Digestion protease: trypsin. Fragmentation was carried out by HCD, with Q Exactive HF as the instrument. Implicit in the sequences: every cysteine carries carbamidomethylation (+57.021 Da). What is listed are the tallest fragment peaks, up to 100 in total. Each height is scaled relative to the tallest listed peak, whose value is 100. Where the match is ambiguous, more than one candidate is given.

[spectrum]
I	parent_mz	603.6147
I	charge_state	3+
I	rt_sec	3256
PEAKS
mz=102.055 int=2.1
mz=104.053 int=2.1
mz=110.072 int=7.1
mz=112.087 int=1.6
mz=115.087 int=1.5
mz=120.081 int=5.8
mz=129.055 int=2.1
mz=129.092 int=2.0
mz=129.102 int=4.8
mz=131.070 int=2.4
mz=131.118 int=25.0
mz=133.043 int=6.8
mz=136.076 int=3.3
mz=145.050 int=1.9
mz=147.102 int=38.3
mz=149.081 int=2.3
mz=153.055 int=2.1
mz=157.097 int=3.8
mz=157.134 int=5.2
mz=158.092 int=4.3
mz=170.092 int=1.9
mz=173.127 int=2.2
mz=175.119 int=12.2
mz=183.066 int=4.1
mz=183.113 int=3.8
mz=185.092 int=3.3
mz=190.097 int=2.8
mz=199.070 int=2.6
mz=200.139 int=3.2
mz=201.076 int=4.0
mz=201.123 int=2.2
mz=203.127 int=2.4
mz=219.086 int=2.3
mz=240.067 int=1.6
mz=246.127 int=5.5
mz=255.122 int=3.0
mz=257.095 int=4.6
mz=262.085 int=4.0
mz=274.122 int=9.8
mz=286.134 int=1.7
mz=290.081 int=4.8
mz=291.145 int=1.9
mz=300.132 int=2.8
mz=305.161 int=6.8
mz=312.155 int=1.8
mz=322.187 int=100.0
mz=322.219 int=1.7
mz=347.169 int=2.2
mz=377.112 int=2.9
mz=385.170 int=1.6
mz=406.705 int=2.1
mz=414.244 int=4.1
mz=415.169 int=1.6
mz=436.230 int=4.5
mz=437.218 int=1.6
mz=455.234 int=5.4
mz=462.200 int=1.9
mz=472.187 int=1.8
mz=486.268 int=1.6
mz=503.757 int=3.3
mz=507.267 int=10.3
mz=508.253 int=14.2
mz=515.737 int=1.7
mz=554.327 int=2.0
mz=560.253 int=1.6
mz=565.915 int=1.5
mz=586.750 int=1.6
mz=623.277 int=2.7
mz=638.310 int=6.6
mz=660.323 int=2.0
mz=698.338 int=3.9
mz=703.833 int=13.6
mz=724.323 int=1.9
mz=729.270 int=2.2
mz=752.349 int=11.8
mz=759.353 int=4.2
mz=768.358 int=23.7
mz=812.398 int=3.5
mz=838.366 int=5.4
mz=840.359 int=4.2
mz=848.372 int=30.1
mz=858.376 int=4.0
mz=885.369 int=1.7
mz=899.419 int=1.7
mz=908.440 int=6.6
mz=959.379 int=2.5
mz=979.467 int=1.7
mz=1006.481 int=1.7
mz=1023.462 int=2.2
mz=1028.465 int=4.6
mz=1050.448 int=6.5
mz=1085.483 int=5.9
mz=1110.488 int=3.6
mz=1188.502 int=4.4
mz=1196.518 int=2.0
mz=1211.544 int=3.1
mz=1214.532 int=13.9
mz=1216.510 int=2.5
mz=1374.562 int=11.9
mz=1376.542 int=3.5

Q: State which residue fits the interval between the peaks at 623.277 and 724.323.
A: The gap is 101.046, which matches threonine (T), residue mass 101.048.

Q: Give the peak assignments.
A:
175.119  y1
322.187  y2
437.218  y3
508.253  y4
623.277  y5
724.323  y6
838.366  y7
1050.448  y9
660.323  y11^2
703.833  y12^2
768.358  y13^2
848.372  y14^2
565.915  y14^3
274.122  b2
158.092  y1-NH3
305.161  y2-NH3
759.353  y13-H2O^2
472.187  b4-H2O
246.127  a2
173.127  int. SI-CO
183.113  int. SI-H2O
201.123  int. SI
262.085  int. CE-CO
290.081  int. CE
377.112  int. CES
486.268  int. ESIR
102.055  imm. E
112.087  imm. R-NH3
120.081  imm. F
133.043  imm. C(cam)

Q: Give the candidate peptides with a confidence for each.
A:
1. ICESIRPDNTDADFR - very high, 99%